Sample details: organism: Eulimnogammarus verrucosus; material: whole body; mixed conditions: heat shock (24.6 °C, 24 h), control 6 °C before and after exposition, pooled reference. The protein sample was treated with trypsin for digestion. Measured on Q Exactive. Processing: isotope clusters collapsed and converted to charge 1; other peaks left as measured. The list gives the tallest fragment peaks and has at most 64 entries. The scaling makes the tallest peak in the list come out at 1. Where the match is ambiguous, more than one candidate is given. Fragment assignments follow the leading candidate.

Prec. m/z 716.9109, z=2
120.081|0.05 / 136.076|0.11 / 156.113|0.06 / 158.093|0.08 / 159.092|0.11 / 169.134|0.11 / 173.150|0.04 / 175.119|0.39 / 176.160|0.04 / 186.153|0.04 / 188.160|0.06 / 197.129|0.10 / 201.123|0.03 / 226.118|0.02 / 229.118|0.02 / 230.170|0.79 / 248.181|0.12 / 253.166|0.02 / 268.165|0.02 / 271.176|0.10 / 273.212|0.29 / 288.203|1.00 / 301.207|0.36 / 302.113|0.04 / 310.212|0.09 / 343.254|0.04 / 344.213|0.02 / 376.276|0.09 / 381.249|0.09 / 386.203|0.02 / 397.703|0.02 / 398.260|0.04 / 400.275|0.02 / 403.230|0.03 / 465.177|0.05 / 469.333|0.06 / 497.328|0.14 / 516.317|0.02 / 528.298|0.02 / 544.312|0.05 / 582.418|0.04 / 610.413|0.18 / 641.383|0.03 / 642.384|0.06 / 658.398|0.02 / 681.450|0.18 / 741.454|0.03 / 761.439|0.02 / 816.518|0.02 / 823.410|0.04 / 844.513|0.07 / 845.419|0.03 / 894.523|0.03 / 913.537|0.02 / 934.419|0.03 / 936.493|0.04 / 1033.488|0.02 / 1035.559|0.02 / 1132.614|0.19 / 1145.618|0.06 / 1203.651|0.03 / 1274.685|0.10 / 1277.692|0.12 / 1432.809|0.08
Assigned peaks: y1 (175.119), y2 (288.203), y3 (403.230), y6 (823.410), y7 (936.493), y8 (1035.559), y9 (1132.614), b1 (301.207), b2 (398.260), b3 (497.328), b4 (610.413), b5 (681.450), b6 (844.513), b8 (1145.618), y1-NH3 (158.093), y2-NH3 (271.176), y3-NH3 (386.203), a1 (273.212), a3 (469.333), a4 (582.418), a6 (816.518), parent (1432.809), int(PV-CO) (169.134), int(PV) (197.129), int(DI-CO) (201.123), int(DI) (229.118), int(WD) (302.113), int(PVL) (310.212), int(PVLA) (381.249), int(YWD) (465.177), int(PVLAY) (544.312), immonium Y (136.076), immonium W (159.092), tag ion (230.170)
Proposed sequence: (tmt)-APVLAYWDIR (near certain, 99%)
Monoisotopic mass: 1431.8077 Da | Mass error: -0.3 ppm | Explained intensity: 80% | Bond coverage: 9 of 9 | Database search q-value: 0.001 | Precursor neutral mass: 1431.807 Da | Order not fixed by the main ion series: none